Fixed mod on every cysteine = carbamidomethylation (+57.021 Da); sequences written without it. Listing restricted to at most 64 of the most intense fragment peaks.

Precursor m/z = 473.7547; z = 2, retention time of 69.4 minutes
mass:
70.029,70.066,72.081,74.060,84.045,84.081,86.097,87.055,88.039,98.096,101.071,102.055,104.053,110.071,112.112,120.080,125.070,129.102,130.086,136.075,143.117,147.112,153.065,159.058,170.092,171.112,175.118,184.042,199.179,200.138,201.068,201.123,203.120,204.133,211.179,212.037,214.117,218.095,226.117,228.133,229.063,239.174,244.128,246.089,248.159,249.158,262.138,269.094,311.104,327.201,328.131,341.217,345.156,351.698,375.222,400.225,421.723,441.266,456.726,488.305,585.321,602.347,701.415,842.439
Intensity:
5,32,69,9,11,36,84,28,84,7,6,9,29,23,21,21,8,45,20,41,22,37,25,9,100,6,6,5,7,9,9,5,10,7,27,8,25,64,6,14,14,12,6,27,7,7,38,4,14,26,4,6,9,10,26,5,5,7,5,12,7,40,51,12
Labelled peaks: y1 (147.112); y2 (262.138); y3 (375.222); y4 (488.305); y5 (602.347); y6 (701.415); b2 (246.089); b3 (345.156); y1-H2O (129.102); y1-NH3 (130.086); y2-H2O (244.128); y5-NH3 (585.321); b2-NH3 (229.063); b3-NH3 (328.131); a1 (87.055); a2 (218.095); int. NL-CO (200.138); int. VN (214.117); int. NL (228.133); int. VNL (327.201); int. NLL (341.217); Imm-V (72.081); Imm-K-NH3 (84.081); Imm-L/I (86.097); Imm-D (88.039); Imm-M (104.053)
Hits:
1. NMVNLLDK (99%)
Modifications: none
Elemental formula: C40H71N11O13S
Mass error: -0.5 ppm
Intensity explained: 60%
Backbone bonds with an ion: 6 of 7
Protein's organism: Sparus aurata
Residues the ladder does not order: N1-M2

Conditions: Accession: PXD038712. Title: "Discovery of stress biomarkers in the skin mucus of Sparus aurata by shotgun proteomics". Origin (species): Sparus aurata. Sample details: material: skin mucus; treatment: hypoxia. The peptides come from proteins digested with trypsin. Acquisition was done on Q Exactive.